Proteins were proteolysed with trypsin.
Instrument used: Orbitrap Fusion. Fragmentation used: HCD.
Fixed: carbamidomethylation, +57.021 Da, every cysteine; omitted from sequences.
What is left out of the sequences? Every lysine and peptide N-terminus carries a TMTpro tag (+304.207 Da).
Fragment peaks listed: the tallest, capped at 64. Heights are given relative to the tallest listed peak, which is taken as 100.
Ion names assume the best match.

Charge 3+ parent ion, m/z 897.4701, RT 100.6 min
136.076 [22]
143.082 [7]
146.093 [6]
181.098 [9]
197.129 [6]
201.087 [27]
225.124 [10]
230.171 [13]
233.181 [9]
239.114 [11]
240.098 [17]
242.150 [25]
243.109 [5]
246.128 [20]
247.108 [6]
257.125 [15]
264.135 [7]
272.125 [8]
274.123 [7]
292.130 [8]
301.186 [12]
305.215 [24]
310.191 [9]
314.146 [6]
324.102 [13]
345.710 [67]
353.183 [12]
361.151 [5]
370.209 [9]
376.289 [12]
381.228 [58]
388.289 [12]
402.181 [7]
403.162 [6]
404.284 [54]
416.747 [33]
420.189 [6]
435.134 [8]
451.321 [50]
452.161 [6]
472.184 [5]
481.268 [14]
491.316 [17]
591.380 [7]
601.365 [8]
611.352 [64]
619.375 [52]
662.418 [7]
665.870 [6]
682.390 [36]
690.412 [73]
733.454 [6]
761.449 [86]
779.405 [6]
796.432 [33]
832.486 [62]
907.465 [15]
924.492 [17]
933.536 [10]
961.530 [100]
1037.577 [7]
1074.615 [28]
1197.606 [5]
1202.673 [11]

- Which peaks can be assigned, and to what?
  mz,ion
451.321,y1
611.352,y2
682.390,y3
796.432,y4
924.492,y5
1037.577,y6
1197.606,y7
404.284,b1
491.316,b2
619.375,b3
690.412,b4
761.449,b5
832.486,b6
961.530,b7
1074.615,b8
1202.673,b9
779.405,y4-NH3
907.465,y5-NH3
601.365,b3-H2O
376.289,a1
591.380,a3
662.418,a4
733.454,a5
933.536,a7
143.082,internal-AA
201.087,internal-AE
242.150,internal-LQ
243.109,internal-QN
246.128,internal-CI-CO
257.125,internal-QQ
264.135,internal-QY-CO
272.125,internal-AAE
274.123,internal-CI
292.130,internal-QY
314.146,internal-QNA
324.102,internal-YC
370.209,internal-LQQ
402.181,internal-CIQ
420.189,internal-QQY
452.161,internal-QYC
136.076,immonium Y
305.215,cleaved tag

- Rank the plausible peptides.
  VSQAAAELQQYCIQNACK
How sure: very strong, 99%
Competing matches: none found

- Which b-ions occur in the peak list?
  b1, b2, b3, b4, b5, b6, b7, b8 and b9.

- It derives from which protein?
  Guanine nucleotide binding protein gamma 10 subunit (O35358), residues 1 to 18; number of other genes with the same peptide: 1.

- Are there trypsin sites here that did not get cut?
  None present.

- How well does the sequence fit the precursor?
  The theoretical m/z is 897.4677, which gives an error of +2.7 ppm.